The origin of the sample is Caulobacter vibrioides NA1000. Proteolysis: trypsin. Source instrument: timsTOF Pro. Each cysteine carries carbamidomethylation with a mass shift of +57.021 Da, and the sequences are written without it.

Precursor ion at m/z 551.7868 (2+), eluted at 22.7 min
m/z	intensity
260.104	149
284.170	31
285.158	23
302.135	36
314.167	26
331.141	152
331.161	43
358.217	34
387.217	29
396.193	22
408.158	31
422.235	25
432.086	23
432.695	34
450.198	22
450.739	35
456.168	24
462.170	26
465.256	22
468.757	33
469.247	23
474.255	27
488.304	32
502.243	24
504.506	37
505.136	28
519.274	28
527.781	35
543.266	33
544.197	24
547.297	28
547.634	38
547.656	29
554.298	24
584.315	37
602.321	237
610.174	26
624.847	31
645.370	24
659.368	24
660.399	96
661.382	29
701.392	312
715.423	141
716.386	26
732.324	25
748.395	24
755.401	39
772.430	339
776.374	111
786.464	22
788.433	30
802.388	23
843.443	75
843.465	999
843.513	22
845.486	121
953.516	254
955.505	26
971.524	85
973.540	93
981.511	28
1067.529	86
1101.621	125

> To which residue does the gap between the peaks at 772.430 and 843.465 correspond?
Between the peaks lies a gap of 71.035, matching alanine (A), for which the residue mass is 71.037.

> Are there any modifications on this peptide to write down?
No, none.

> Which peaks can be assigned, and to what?
  602.321 y5
  701.392 y6 +V
  772.430 y7 +A
  843.465 y8 +A
  422.235 y8++
  971.524 y9 +Q
  260.104 b2 +MQ
  331.141 b3 +A
  584.315 y5-H2O
  755.401 y7-NH3
  953.516 y9-H2O
  543.266 precursor-NH3++
  314.167 internal-EAL

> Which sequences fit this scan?
MQAAVNEALR, very strong